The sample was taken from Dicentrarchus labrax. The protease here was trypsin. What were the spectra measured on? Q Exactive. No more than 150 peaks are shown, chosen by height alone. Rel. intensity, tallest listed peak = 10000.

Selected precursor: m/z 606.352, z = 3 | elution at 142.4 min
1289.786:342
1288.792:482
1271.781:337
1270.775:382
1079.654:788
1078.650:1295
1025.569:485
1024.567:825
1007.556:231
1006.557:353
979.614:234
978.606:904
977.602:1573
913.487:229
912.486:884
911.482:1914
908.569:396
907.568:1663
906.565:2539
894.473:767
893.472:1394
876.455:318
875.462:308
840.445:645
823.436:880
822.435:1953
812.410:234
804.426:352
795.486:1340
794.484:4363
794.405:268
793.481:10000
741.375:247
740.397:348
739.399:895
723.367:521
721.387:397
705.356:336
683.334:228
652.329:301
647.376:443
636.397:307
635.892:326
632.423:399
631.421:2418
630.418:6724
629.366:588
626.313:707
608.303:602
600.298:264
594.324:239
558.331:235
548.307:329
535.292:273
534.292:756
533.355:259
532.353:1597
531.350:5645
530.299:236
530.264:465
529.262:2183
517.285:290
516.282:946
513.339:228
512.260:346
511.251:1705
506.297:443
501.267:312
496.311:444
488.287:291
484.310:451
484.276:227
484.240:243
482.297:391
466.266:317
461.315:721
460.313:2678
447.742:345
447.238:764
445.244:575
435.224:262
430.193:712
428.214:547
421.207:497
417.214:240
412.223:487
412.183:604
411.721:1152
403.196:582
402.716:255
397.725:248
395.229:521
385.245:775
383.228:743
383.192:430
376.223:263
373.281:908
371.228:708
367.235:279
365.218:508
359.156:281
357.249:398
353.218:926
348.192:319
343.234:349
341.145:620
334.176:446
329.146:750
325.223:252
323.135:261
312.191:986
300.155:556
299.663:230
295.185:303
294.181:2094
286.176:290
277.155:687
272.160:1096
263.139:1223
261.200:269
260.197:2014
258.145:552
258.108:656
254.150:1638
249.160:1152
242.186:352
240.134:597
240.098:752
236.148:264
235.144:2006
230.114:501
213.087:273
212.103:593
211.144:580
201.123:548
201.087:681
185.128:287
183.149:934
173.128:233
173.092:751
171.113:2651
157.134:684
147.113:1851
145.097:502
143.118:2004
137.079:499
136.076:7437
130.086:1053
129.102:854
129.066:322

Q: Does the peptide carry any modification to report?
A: No, there is none to report.

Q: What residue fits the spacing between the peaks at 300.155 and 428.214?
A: Subtraction gives 128.059, which matches the residue mass of glutamine (Q) (128.059).

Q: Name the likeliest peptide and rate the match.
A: VAEQTPLTALYVASLIK - 99%

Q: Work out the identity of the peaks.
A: 147.113: y1, 260.197: y2, 373.281: y3, 460.313: y4, 531.350: y5, 630.418: y6, 793.481: y7, 906.565: y8, 977.602: y9, 1078.650: y10, 1288.792: y12, 171.113: b2, 300.155: b3, 428.214: b4, 529.262: b5, 626.313: b6, 739.399: b7, 840.445: b8, 911.482: b9, 1024.567: b10, 129.102: y1-H2O, 130.086: y1-NH3, 242.186: y2-H2O, 513.339: y5-H2O, 1270.775: y12-H2O, 635.892: y12-H2O²⁺, 511.251: b5-H2O, 608.303: b6-H2O, 721.387: b7-H2O, 822.435: b8-H2O, 893.472: b9-H2O, 1006.557: b10-H2O, 143.118: a2, 272.160: a3, 501.267: a5, 145.097: TA-CO internal, 157.134: AL-CO internal, 173.092: TA internal, 173.128: SL-CO internal, 183.149: PL-CO internal, 185.128: AL internal, 201.087: AE internal, 201.123: SL internal, 211.144: PL internal, 212.103: QT-H2O internal, 230.114: QT internal, 235.144: YV-CO internal, 240.098: EQ-H2O internal, 240.134: VAS-H2O internal, 249.160: LY-CO internal, 258.108: EQ internal, 258.145: VAS internal, 263.139: YV internal, 277.155: LY internal, 286.176: LTA internal, 294.181: TPL-H2O internal, 312.191: TPL internal, 329.146: AEQ internal, 334.176: YVA internal, 341.145: EQT-H2O internal, 348.192: ALY internal, 359.156: EQT internal, 371.228: VASL internal, 376.223: LYV internal, 383.228: PLTA internal, 385.245: ASLI internal, 421.207: YVAS internal, 430.193: AEQT internal, 496.311: PLTAL internal, 136.076: immonium Y, 137.079: immonium Y isotope, 236.148: YV-CO internal isotope, 261.200: y2 isotope, 295.185: TPL-H2O internal isotope, 461.315: y4 isotope, 530.264: b5 isotope, 532.353: y5 isotope, 533.355: y5 2nd isotope, 631.421: y6 isotope, 632.423: y6 2nd isotope, 636.397: y12-H2O²⁺ isotope, 740.397: b7 isotope, 794.484: y7 isotope, 795.486: y7 2nd isotope, 823.436: b8-H2O isotope, 894.473: b9-H2O isotope, 907.568: y8 isotope, 908.569: y8 2nd isotope, 912.486: b9 isotope, 913.487: b9 2nd isotope, 978.606: y9 isotope, 979.614: y9 2nd isotope, 1007.556: b10-H2O isotope, 1025.569: b10 isotope, 1079.654: y10 isotope, 1271.781: y12-H2O isotope, 1289.786: y12 isotope

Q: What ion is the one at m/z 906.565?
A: Peak at m/z 906.565, assigned y8: the last 8 residues (LYVASLIK), charge 1+.

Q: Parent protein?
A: aldehyde dehydrogenase (NAD(+)) (LOC127367446, A0A8C4I7D7), residues 247 to 263.

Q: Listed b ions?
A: b2, b3, b4, b5, b6, b7, b8, b9 and b10.

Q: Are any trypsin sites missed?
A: None present.